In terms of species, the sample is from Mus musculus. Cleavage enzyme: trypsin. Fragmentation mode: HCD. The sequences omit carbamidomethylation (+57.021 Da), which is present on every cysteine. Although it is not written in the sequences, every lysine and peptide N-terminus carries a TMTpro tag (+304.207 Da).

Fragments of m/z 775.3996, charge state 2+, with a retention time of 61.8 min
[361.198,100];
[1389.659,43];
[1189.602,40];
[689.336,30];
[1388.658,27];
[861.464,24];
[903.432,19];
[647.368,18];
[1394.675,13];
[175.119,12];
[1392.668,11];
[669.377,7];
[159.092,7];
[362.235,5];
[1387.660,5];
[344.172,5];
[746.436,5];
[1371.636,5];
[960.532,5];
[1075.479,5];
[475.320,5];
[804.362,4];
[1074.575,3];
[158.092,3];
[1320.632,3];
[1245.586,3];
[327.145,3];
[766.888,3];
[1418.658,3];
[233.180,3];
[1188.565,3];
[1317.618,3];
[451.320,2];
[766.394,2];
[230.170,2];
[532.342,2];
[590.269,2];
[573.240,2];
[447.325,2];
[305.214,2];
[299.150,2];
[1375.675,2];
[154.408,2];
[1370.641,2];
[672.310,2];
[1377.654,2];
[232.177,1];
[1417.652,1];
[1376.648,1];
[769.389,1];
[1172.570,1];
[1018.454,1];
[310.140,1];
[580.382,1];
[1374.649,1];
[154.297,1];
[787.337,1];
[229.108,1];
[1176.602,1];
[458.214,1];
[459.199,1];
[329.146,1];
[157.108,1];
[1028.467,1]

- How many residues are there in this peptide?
  A total of 11 residues.

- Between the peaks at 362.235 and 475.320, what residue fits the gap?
  Gap: 113.085 | Match: leucine or isoleucine (L/I) | Residue mass: 113.084

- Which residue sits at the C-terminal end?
  R (arginine).

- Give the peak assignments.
  175.12 y1 +R
361.20 y2 +W
590.27 y4 +ND
689.34 y5 +V
804.36 y6 +D
903.43 y7 +V
1018.45 y8 +D
1075.48 y9 +G
1188.57 y10 +L
362.24 b1 +G
475.32 b2 +L
532.34 b3 +G
647.37 b4 +D
746.44 b5 +V
861.46 b6 +D
960.53 b7 +V
1074.58 b8 +N
1189.60 b9 +D
1375.68 b10 +W
157.11 y1-H2O
158.09 y1-NH3
344.17 y2-NH3
458.21 y3-H2O
459.20 y3-NH3
573.24 y4-NH3
672.31 y5-NH3
787.34 y6-NH3
1172.57 b9-NH3
447.33 a2
766.39 parent-H2O++
766.89 parent-NH3++
329.15 int. DVN
159.09 immonium W
305.21 intact tag

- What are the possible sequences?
  GLGDVDVNDWR (99%)